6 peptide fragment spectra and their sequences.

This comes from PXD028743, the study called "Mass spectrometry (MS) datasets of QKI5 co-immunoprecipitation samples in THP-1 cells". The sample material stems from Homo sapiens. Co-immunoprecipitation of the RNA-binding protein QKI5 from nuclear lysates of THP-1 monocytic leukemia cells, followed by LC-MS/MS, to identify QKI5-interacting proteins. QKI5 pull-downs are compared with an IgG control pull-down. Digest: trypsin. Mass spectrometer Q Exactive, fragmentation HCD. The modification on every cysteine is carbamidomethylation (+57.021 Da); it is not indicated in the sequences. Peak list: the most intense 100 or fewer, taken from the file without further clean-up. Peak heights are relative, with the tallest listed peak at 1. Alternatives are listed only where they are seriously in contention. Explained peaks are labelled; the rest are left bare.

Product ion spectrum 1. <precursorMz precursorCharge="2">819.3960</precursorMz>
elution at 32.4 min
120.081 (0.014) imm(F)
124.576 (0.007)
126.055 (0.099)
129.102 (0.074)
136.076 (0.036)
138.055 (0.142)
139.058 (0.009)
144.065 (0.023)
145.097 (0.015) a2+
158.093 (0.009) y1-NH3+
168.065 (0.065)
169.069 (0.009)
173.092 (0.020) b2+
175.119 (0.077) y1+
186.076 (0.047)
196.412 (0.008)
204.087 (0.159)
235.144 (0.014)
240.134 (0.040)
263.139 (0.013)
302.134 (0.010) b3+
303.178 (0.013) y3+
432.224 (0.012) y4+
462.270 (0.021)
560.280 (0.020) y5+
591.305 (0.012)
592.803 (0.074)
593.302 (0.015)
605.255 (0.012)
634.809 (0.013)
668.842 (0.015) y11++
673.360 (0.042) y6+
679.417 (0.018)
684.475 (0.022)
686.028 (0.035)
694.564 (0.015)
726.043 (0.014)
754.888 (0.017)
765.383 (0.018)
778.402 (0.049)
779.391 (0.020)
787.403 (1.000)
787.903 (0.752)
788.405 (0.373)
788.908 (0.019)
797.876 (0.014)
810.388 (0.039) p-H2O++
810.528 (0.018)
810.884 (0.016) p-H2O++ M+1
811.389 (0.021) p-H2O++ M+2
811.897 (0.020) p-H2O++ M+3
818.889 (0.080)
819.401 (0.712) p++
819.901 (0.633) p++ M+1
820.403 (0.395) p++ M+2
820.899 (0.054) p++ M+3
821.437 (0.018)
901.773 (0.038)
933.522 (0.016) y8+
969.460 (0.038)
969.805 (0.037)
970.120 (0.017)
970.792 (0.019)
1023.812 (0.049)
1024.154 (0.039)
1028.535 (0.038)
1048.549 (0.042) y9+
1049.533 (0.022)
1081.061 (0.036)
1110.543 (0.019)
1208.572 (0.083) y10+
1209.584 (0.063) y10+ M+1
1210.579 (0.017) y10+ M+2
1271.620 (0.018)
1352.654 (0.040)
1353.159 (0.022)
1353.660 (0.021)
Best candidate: TAEKCDLFIQEGAR
Confidence: very likely
Competing matches: none
Share of listed intensity explained: 38%
Order taken from the database: T1-A2, L7-F8, G12-A13

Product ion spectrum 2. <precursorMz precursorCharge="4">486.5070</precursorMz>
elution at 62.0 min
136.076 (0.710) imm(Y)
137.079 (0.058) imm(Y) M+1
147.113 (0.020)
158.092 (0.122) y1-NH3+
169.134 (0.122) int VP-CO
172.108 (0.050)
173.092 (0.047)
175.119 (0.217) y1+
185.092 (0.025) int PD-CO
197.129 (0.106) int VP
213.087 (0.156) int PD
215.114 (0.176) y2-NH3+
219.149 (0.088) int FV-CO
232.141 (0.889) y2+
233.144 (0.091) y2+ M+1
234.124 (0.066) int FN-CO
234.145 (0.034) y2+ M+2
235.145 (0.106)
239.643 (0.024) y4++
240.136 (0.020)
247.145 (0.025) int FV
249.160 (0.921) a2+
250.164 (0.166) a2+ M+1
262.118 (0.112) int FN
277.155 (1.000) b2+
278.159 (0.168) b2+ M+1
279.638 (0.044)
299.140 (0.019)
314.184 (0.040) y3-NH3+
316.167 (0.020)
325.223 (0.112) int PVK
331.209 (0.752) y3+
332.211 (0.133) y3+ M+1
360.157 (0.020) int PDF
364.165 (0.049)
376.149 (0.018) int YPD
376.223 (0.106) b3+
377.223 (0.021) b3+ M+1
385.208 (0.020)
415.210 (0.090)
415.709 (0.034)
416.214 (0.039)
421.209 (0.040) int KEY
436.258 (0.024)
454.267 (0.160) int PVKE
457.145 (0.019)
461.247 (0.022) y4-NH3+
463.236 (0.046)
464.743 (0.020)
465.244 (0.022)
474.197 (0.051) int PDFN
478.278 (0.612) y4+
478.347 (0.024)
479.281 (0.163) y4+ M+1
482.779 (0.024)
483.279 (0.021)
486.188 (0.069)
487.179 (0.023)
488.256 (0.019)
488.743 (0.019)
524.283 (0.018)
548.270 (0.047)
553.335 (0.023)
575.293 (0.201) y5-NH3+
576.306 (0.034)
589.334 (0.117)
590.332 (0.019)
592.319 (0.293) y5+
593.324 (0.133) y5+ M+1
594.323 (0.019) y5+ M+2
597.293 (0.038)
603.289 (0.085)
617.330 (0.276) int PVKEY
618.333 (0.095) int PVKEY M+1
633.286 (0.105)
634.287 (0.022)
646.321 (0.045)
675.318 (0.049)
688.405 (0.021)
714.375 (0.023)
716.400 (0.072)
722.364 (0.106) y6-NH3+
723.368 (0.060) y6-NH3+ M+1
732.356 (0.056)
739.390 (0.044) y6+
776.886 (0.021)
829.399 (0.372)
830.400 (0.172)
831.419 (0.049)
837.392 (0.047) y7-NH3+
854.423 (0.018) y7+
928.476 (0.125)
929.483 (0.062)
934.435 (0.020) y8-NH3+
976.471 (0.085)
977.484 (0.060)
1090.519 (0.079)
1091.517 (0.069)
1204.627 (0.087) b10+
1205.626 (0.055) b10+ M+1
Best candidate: LYVPVKEYPDFNFVGR
Confidence: near certain
Competing matches: none
Share of listed intensity explained: 77%
Order taken from the database: L1-Y2, P4-P9

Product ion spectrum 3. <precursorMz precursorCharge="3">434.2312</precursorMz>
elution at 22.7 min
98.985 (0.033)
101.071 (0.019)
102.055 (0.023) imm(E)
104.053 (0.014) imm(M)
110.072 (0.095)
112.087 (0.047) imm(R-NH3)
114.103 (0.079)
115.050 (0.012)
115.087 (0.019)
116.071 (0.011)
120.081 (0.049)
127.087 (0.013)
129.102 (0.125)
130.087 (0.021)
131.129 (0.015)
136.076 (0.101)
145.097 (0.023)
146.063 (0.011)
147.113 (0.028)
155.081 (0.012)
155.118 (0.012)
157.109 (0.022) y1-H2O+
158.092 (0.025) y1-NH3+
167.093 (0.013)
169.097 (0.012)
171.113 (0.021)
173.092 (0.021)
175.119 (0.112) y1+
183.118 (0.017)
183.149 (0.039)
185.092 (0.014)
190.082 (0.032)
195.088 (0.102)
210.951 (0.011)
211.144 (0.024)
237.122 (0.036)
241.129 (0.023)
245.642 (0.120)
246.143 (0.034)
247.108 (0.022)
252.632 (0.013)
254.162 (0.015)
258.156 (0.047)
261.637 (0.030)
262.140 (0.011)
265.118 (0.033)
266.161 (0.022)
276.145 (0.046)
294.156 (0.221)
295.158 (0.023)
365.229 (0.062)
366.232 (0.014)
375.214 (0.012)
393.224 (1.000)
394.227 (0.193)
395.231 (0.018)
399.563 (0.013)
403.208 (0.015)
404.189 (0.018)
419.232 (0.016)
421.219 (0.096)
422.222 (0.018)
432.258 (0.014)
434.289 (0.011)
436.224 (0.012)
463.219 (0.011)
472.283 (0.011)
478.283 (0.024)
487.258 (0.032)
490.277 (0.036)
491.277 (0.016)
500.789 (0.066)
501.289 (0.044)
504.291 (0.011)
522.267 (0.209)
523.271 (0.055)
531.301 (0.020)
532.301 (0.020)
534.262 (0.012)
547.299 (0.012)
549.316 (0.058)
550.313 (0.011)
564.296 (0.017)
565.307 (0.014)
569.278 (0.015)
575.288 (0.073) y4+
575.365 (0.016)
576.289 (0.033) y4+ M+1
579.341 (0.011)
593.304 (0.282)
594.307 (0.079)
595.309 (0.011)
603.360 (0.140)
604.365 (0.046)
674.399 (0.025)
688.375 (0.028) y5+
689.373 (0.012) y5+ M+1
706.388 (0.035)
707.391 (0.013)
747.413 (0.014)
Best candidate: RMVEPLEDRR
Confidence: near certain
Competing matches: none
Share of listed intensity explained: 8%
Order taken from the database: R1-P5, E7-R9

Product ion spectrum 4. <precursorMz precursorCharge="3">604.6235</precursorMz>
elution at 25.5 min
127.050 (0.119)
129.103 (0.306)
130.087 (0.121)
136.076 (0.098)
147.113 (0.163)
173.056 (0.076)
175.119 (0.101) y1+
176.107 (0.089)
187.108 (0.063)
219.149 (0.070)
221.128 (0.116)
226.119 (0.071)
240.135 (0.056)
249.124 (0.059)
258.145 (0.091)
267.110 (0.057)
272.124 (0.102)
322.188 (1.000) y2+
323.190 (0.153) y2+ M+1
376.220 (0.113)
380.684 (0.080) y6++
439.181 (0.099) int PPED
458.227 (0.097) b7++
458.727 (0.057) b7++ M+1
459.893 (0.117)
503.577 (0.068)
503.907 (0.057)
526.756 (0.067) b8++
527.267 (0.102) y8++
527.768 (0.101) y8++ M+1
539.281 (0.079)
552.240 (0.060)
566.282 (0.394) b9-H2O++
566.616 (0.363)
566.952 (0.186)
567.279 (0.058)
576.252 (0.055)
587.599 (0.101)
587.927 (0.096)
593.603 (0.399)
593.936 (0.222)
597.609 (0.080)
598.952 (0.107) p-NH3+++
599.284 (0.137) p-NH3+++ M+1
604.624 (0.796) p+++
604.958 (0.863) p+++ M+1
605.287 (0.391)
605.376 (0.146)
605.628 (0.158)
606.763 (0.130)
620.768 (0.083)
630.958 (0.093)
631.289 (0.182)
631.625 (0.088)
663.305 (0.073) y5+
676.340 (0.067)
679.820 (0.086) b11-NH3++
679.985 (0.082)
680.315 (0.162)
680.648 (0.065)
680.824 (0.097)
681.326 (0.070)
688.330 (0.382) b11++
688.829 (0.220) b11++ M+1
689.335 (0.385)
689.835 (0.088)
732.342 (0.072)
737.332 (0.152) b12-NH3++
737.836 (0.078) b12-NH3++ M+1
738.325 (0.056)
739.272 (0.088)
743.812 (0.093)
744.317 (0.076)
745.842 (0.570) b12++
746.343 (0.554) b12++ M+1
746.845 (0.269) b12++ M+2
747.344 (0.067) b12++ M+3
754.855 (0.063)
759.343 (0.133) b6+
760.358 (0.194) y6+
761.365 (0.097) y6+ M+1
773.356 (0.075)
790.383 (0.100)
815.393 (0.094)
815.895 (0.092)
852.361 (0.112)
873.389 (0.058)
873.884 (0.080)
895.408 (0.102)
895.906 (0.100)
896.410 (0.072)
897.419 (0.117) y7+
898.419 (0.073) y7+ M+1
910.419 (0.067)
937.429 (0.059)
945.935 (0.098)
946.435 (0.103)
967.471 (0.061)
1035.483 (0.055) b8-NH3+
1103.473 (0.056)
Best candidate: DFRQPDRHPPEDFR
Confidence: near certain
Competing matches: none
Share of listed intensity explained: 48%
Order taken from the database: D1-D6, P10-E11

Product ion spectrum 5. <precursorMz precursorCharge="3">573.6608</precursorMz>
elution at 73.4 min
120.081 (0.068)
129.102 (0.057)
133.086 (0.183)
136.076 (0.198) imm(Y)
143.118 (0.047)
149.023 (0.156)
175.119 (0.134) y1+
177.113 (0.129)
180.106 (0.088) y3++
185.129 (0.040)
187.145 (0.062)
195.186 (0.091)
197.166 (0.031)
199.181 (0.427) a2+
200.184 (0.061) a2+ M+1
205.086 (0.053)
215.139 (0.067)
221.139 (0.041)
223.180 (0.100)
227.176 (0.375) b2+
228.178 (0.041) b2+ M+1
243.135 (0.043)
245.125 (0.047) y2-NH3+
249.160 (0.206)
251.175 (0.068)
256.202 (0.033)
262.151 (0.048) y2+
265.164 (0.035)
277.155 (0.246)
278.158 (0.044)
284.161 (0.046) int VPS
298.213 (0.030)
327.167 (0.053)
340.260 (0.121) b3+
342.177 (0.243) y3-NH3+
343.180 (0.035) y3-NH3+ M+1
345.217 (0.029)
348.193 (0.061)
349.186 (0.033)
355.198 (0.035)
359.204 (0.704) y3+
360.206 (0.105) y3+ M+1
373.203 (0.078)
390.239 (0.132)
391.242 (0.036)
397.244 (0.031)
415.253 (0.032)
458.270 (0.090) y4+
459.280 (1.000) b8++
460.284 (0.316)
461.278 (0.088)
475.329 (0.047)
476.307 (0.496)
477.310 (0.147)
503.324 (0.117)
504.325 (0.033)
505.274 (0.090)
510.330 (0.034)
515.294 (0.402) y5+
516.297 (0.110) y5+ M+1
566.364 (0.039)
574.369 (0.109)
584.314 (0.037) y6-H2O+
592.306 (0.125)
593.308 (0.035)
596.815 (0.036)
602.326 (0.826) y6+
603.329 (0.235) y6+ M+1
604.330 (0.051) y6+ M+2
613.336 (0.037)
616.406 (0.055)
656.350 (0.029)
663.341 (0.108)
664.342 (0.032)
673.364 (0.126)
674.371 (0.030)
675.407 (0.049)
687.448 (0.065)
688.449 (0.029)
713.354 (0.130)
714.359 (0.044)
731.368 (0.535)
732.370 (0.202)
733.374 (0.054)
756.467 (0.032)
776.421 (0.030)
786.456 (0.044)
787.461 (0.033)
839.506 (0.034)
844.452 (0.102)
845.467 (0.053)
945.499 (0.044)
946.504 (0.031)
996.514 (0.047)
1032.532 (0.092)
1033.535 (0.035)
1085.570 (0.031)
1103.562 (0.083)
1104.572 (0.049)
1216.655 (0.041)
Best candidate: LLIKYASQSISGVPSR
Confidence: near certain
Competing matches: none
Share of listed intensity explained: 46%
Order taken from the database: K4-Q8, S9-I10

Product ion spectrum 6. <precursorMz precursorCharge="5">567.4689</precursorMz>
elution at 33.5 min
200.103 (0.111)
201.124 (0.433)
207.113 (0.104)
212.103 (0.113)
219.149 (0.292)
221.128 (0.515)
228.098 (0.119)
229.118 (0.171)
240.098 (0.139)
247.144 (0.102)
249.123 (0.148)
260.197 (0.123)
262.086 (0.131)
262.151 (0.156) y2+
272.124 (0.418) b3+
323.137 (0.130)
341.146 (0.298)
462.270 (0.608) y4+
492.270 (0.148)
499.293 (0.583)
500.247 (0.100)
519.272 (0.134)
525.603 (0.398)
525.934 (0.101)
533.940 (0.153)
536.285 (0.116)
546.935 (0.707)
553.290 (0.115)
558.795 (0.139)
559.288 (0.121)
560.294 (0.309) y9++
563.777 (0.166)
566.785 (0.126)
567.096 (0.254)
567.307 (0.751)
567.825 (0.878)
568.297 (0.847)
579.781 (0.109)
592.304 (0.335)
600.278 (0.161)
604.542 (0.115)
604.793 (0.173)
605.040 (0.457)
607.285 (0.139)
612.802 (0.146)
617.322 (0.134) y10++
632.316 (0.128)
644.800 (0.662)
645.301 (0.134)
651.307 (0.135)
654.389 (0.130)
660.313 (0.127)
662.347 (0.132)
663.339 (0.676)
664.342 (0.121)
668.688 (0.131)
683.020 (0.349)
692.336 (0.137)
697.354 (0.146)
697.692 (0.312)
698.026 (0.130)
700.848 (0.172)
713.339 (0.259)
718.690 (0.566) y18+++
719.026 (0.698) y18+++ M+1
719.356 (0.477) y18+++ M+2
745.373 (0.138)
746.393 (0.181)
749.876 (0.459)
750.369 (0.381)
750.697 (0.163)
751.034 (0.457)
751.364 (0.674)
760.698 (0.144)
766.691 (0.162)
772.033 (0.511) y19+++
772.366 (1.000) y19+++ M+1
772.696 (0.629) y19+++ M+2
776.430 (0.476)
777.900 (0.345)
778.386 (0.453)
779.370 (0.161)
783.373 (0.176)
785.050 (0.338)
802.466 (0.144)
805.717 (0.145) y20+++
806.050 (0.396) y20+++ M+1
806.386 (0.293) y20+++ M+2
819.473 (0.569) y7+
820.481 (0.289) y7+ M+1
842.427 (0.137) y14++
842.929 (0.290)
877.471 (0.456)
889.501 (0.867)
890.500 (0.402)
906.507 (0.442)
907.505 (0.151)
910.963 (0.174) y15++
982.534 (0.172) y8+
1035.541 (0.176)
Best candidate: GDVFTCSVM[Oxidation]HEALHNHYTQKSISR
Confidence: near certain
Competing matches: none
Share of listed intensity explained: 26%
Order taken from the database: G1-V3, S7-M9, E11-H14, T18-K20, S21-I22, S23-R24